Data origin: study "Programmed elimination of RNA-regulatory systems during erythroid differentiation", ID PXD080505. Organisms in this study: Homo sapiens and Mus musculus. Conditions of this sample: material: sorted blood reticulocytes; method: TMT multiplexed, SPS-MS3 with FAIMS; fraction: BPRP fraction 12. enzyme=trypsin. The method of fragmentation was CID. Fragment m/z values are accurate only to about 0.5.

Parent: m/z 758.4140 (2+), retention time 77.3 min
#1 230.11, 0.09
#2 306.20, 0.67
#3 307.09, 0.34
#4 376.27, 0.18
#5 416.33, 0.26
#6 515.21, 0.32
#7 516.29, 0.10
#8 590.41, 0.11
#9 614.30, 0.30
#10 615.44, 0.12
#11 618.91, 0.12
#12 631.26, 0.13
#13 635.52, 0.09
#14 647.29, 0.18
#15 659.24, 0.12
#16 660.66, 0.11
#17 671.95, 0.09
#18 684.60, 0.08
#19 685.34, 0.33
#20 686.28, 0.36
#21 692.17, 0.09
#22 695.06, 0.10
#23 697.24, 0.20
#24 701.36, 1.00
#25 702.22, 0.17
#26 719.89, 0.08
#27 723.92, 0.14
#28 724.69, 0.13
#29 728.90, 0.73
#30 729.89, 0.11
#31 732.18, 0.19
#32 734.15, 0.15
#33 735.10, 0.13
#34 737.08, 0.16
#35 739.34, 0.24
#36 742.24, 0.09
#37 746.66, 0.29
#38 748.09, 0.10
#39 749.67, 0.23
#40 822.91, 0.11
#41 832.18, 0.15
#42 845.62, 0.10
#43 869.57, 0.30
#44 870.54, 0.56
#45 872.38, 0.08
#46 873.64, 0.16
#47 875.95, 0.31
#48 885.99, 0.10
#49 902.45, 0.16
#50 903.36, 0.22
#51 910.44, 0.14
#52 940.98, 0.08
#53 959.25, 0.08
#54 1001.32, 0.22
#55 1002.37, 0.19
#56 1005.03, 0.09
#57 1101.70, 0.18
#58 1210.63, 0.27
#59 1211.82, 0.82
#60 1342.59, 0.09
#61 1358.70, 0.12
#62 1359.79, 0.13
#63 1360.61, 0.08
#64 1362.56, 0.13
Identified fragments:
m/z 306.20: y2
m/z 416.33: b1 or y7(2+)
m/z 515.21: b2
m/z 516.29: b2 13C
m/z 614.30: b3
m/z 615.44: b3 13C
m/z 647.29: y5
m/z 685.34: b4
m/z 742.24: y6-H2O
m/z 749.67: precursor-H2O(2+)
m/z 869.57: b6
m/z 902.45: y8
m/z 1001.32: y9
m/z 1210.63: b9
Best match: (+229.16)-WVVAALPEDMR (prob. 98%)
Mods: a TMT 6/10/11-plex tag on the N-terminus; Molecular formula: C66[13C]4H111N16[15N]O18S; Error: +1.1 ppm; Share of listed intensity explained: 27%; Cleavages seen: 5 of 10; From protein: MIA SH3 domain ER export factor 2 (Mia2, H3BJS0); Residues: 20-30; Species: Mus musculus; Measured neutral mass: 1514.813 Da